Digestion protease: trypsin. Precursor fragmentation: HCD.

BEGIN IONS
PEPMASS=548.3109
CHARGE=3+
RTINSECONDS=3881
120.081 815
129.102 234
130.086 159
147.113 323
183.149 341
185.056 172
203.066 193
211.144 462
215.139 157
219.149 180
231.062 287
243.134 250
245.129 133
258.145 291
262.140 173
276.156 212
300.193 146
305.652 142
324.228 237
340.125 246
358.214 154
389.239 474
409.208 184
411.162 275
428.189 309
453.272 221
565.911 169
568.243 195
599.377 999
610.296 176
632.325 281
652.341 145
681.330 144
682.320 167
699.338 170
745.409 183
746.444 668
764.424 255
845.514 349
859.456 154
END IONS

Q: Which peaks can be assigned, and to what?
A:
ion	m/z
immonium F	120.081
y1-H2O	129.102
y1-NH3	130.086
y1	147.113
internal-PI-CO	183.149
internal-PI	211.144
internal-IE-CO	215.139
internal-IE	243.134
internal-FP	245.129
y2-H2O	258.145
y2	276.156
y5++	300.193
internal-PII	324.228
b3-NH3	340.125
internal-FPI	358.214
y3	389.239
b4-NH3	411.162
b4	428.189
internal-PIIE	453.272
y5	599.377
b6-H2O	610.296
b7-H2O	681.330
b7-NH3	682.320
b7	699.338
y6	746.444
y7	845.514

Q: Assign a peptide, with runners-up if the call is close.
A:
1. QNNAISAVVFPIIEK | 0.99

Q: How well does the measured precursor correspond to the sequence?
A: Theoretical m/z 548.3103; mass error +1.1 ppm.

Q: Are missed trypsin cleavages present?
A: None present.

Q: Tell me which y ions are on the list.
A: y1, y2, y3, y5, y6 and y7.

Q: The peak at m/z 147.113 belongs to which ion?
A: What appears at m/z 147.113 is y1, namely the last residue (K), charge 1+.